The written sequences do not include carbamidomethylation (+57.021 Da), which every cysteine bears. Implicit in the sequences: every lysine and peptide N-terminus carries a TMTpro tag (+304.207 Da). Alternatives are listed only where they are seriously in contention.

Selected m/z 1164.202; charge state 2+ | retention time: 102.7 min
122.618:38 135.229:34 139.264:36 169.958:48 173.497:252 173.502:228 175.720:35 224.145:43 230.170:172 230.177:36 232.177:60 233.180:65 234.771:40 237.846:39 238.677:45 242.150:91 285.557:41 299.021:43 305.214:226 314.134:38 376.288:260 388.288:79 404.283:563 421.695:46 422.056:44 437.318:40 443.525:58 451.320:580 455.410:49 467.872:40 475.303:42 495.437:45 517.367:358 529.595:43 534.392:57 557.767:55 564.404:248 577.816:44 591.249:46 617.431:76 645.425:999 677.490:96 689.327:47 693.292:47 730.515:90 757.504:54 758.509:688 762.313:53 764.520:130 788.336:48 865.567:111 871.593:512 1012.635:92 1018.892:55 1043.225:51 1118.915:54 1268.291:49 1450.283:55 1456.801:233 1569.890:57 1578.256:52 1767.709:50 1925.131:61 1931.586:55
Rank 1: VLQIIPESMFTSLLK
Chance of being right: 99%
Close rivals: none found
Modifications: only the fixed ones | Share of listed intensity explained: 68% | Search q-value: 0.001
Peak assignments: 242.15 = int LQ; 305.21 = intact tag; 314.13 = int PES; 376.29 = a1; 404.28 = b1; 451.32 = y1; 517.37 = b2; 564.40 = y2; 617.43 = a3; 645.43 = b3; 677.49 = y3; 693.29 = int PESMFT; 730.52 = a4; 758.51 = b4; 764.52 = y4; 865.57 = y5; 871.59 = b5; 1012.64 = y6; 1456.80 = y10; 1569.89 = y11

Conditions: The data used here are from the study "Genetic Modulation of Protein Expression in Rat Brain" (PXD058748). The analysed material came from Rattus norvegicus. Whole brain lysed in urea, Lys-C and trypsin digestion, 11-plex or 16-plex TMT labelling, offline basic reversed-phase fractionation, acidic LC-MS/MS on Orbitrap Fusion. Sample details: material: whole brain. Enzyme used for proteolysis: trypsin. Measured on Orbitrap Fusion (HCD).